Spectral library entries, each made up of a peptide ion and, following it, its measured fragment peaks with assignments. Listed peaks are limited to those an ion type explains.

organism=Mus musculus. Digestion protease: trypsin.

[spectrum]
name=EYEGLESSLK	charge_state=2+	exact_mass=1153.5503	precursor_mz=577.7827
peak_mz & I(rel) & ion \\
102.055 & 991 & a(1)+ \\
129.102 & 424 & y(1)-H2O+ \\
130.086 & 175 & y(1)-NH3+ \\
136.076 & 611 & imm Y \\
147.113 & 341 & y(1)+ \\
260.197 & 91 & y(2)+ \\
265.118 & 745 & a(2)+ \\
275.102 & 302 & b(2)-H2O+ \\
293.111 & 93 & b(2)+ \\
347.230 & 110 & y(3)+ \\
404.145 & 120 & b(3)-H2O+ \\
434.260 & 436 & y(4)+ \\
461.166 & 155 & b(4)-H2O+ \\
545.291 & 175 & y(5)-H2O+ \\
563.303 & 503 & y(5)+ \\
676.385 & 137 & y(6)+ \\
733.409 & 999 & y(7)+ \\
844.440 & 254 & y(8)-H2O+ \\
862.444 & 440 & y(8)+ \\
Reliability: 99%

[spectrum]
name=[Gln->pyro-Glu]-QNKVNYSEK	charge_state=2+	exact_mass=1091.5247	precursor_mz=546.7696
peak_mz & I(rel) & ion \\
101.072 & 63 & imm Q \\
102.056 & 92 & imm E \\
129.102 & 999 & y(1)-H2O+ \\
130.086 & 381 & y(1)-NH3+ \\
136.075 & 142 & imm Y \\
147.113 & 507 & y(1)+ \\
199.071 & 44 & int. SE-H2O \\
217.083 & 74 & int. SE \\
226.083 & 44 & b(2)+ \\
250.119 & 65 & int. NY-CO \\
258.146 & 148 & y(2)-H2O+ \\
276.156 & 130 & y(2)+ \\
278.114 & 42 & int. NY \\
336.166 & 71 & b(3)-H2O+ \\
337.149 & 253 & b(3)-NH3+ \\
345.177 & 59 & y(3)-H2O+ \\
354.177 & 97 & b(3)+ \\
363.186 & 297 & y(3)+ \\
425.250 & 129 & a(4)+ \\
425.719 & 64 & y(7)-NH3++ \\
434.232 & 115 & y(7)++ \\
435.234 & 231 & b(4)-H2O+ \\
436.217 & 154 & b(4)-NH3+ \\
453.246 & 394 & b(4)+ \\
526.250 & 190 & y(4)+ \\
537.762 & 111 & precursor-H2O++ \\
538.253 & 218 & precursor-NH3++ \\
550.267 & 71 & b(5)-NH3+ \\
567.283 & 157 & b(5)+ \\
623.262 & 50 & y(5)-NH3+ \\
640.293 & 593 & y(5)+ \\
713.326 & 67 & b(6)-NH3+ \\
730.352 & 55 & b(6)+ \\
739.363 & 395 & y(6)+ \\
Reliability: 99%

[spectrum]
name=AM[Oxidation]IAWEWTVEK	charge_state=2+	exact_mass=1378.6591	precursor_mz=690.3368
peak_mz & I(rel) & ion \\
102.055 & 89 & imm E \\
129.102 & 357 & y(1)-H2O+ \\
130.086 & 102 & y(1)-NH3+ \\
147.113 & 166 & y(1)+ \\
155.081 & 139 & b(2)-CH4SO+ \\
159.092 & 92 & imm W \\
219.080 & 999 & b(2)+ \\
258.146 & 94 & y(2)-H2O+ \\
276.156 & 128 & y(2)+ \\
332.164 & 351 & b(3)+ \\
375.225 & 100 & y(3)+ \\
387.166 & 148 & int. AWE \\
403.205 & 100 & b(4)+ \\
476.272 & 183 & y(4)+ \\
658.337 & 92 & precursor-CH4SO++ \\
662.355 & 192 & y(5)+ \\
791.394 & 190 & y(6)+ \\
977.470 & 395 & y(7)+ \\
1048.510 & 394 & y(8)+ \\
1161.585 & 260 & y(9)+ \\
Reliability: 99%